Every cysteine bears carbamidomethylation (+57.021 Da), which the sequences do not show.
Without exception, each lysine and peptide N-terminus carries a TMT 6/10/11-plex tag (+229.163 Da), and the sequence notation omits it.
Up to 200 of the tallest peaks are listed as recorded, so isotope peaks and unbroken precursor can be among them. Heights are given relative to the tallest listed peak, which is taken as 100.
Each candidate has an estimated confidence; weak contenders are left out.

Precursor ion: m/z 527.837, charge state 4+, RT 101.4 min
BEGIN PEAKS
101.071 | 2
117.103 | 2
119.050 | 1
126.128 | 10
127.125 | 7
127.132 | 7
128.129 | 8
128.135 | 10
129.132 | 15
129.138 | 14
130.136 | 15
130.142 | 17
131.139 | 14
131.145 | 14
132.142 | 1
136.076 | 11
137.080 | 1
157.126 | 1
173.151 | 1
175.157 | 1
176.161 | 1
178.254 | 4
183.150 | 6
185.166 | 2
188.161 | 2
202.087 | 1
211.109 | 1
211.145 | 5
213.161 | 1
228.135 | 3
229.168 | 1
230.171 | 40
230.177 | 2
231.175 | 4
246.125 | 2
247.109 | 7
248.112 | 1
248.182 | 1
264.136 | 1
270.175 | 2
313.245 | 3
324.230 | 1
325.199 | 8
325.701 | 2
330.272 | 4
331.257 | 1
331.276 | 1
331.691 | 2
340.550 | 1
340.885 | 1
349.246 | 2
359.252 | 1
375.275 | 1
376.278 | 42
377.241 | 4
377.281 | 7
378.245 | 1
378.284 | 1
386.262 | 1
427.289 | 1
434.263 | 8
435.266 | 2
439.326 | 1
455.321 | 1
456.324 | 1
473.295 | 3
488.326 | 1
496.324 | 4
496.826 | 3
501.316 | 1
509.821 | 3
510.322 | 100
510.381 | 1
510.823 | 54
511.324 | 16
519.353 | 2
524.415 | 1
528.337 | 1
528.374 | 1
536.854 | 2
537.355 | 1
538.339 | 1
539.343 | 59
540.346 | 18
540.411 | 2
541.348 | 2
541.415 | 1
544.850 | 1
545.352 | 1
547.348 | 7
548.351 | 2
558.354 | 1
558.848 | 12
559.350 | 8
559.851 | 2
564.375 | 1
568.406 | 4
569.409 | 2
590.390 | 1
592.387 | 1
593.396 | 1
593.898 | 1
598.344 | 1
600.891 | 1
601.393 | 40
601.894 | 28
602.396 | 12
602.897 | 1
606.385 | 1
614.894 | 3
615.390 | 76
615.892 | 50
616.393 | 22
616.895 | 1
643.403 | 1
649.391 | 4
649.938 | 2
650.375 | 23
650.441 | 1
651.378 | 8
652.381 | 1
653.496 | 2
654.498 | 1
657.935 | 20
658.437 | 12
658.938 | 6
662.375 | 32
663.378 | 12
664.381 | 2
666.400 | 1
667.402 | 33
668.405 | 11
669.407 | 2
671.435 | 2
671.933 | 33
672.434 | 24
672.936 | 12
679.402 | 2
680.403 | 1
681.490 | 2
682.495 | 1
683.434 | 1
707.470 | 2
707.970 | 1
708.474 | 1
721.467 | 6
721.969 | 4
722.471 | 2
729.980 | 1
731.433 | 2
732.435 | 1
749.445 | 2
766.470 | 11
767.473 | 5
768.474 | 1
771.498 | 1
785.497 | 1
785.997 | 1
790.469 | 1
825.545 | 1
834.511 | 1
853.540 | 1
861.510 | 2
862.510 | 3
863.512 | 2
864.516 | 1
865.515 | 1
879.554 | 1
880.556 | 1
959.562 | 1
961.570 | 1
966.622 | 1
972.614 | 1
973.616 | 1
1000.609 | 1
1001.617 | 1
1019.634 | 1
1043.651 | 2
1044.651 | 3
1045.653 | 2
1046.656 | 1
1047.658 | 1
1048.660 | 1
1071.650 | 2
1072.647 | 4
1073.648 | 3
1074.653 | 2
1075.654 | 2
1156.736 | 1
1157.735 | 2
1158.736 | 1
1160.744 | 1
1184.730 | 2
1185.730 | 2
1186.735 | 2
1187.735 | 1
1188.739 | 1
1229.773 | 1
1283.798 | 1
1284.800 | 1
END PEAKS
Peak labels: 376.278 is y1; 539.343 is y2; 270.175 is y2(2+); 667.402 is y3; 766.470 is y4; 879.554 is y5; 377.241 is b1; 434.263 is b2; 547.348 is b3; 662.375 is b4; 1019.634 is b5; 510.322 is b5(2+); 558.848 is b6(2+); 1229.773 is b7; 615.390 is b7(2+); 671.933 is b8(2+); 721.467 is b9(2+); 785.497 is b10(2+); 359.252 is y1-17; 649.391 is y3-18; 650.375 is y3-17; 749.445 is y4-17; 501.316 is b5-18(2+); 606.385 is b7-18(2+); 349.246 is a1; 519.353 is a3; 183.150 is internal PL-28; 185.166 is internal IV-28; 211.145 is internal PL; 213.161 is internal IV; 228.135 is internal VQ; 324.230 is internal PLI; 455.321 is internal KP; 473.295 is internal DK; 568.406 is internal KPL; 643.403 is internal GLDK; 681.490 is internal KPLI; 683.434 is internal LDKP; 101.071 is imm. Q; 136.076 is imm. Y; 230.171 is cleaved tag; 126.128 is reporter; 127.125 is reporter; 127.132 is reporter; 128.129 is reporter; 128.135 is reporter; 129.132 is reporter; 129.138 is reporter; 130.136 is reporter; 130.142 is reporter; 131.139 is reporter; 131.145 is reporter; 132.142 is reporter+i; 137.080 is imm. Y+i; 231.175 is cleaved tag+i; 377.281 is y1+i; 378.245 is b1+i; 378.284 is y1+2i; 435.266 is b2+i; 456.324 is internal KP+i; 510.823 is b5(2+)+i; 511.324 is b5(2+)+2i; 540.346 is y2+i; 541.348 is y2+2i; 548.351 is b3+i; 559.350 is b6(2+)+i; 559.851 is b6(2+)+2i; 569.409 is internal KPL+i; 615.892 is b7(2+)+i; 616.393 is b7(2+)+2i; 616.895 is b7(2+)+3i; 651.378 is y3-17+i; 652.381 is y3-17+2i; 663.378 is b4+i; 664.381 is b4+2i; 668.405 is y3+i; 669.407 is y3+2i; 672.434 is b8(2+)+i; 672.936 is b8(2+)+2i; 682.495 is internal KPLI+i; 721.969 is b9(2+)+i; 722.471 is b9(2+)+2i; 767.473 is y4+i; 768.474 is y4+2i; 785.997 is b10(2+)+i; 880.556 is y5+i
Rank 1: FGLDKPLIVQYK [secure]
Modifications: only the fixed ones
Theoretical neutral mass: 2107.3014 Da
Matched intensity: 77%
Cleavages seen: 11 of 11
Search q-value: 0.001
From protein: Binding-protein-dependent transport systems inner membrane component (Dhaf_3020, B8FZY2)
Protein positions: 53-64
Measured neutral mass: 2107.319 Da
Order taken from the database: none

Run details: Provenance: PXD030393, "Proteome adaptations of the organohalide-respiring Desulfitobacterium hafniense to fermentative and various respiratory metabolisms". Sampled organism(s): Desulfitobacterium hafniense DCB-2. Recorded for this sample: strain: DCB-2; material: cells; extract: OFF-Gel peptide fraction; fraction: 11. Cleavage enzyme: trypsin. Note that the data were acquired on Orbitrap Fusion Lumos with HCD fragmentation.